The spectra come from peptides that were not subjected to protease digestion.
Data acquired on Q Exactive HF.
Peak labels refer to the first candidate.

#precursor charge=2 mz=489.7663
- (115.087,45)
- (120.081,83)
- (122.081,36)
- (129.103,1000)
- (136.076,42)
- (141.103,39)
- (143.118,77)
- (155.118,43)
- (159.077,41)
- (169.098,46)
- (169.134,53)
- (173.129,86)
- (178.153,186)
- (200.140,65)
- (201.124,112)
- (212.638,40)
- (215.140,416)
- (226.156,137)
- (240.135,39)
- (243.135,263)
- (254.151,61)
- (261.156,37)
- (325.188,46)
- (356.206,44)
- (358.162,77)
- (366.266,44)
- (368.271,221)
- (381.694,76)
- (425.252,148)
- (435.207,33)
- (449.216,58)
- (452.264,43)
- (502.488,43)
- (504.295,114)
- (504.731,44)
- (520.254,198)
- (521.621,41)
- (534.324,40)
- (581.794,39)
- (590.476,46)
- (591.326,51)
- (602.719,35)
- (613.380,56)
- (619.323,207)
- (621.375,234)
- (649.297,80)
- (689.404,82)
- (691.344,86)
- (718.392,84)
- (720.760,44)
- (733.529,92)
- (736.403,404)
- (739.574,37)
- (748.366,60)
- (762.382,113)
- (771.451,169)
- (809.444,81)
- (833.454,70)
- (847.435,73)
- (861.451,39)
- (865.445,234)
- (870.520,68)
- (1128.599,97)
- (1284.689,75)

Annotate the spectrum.
425.252 is y4, 621.375 is y6, 736.403 is y7, 865.445 is y8, 243.135 is b2, 358.162 is b3, 691.344 is b6, 762.382 is b7, 381.694 is b7++, 861.451 is b8, 718.392 is y7-H2O, 847.435 is y8-H2O, 215.140 is a2, 833.454 is a8, 449.216 is internal DPVH, 504.295 is internal PVHAV

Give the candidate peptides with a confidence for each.
LEDPVHAVV
Conf.: 99%
Alternative assignments: none close

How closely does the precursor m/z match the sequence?
The deviation from the calculated m/z of 489.7664 is -0.2 ppm.

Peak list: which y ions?
y4, y6, y7 and y8.

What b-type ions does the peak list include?
b2, b3, b6, b7 and b8.

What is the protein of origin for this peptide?
Protein transport protein Sec61 subunit alpha isoform 1 (SEC61A1, P61619), residues 355 to 363.